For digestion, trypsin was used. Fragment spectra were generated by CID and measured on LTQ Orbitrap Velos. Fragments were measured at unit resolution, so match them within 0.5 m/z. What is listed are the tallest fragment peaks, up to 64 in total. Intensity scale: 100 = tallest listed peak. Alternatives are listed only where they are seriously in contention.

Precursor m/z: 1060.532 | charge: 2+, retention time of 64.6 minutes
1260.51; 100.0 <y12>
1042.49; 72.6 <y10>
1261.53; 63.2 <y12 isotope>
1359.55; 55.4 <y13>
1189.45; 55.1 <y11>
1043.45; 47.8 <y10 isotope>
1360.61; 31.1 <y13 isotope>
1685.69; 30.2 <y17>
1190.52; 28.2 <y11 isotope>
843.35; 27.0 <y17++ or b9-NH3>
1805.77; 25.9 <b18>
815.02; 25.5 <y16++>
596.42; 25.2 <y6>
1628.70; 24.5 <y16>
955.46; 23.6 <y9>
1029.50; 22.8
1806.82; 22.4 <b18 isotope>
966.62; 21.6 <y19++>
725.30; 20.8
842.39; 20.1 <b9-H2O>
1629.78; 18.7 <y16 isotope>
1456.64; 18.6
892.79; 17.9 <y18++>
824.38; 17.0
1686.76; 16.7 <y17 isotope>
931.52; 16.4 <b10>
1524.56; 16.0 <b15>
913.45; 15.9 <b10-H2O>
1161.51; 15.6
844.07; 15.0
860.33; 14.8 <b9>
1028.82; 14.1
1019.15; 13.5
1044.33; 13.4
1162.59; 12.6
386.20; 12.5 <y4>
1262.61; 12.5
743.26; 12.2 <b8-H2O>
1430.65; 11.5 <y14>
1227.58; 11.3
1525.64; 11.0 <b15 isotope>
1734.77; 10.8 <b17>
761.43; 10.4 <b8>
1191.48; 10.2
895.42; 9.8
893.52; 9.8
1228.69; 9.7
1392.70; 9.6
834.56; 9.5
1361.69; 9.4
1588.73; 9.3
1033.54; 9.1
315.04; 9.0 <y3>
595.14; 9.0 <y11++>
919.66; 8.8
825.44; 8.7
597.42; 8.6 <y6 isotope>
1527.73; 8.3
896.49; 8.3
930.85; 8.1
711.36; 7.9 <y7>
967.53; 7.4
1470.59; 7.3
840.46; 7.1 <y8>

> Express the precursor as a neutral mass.
2119.049 Da [(m/z − 1.00728) × 2].

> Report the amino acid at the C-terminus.
K = lysine.

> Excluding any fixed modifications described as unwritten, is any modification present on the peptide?
No modification to report.

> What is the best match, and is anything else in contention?
  STFVGPTAVAFSDEDPIAPAK 99%

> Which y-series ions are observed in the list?
y3, y4, y6, y7, y8, y9, y10, y11, y12, y13, y14, y16, y17, y18 and y19.

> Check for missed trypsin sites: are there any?
Count: 0.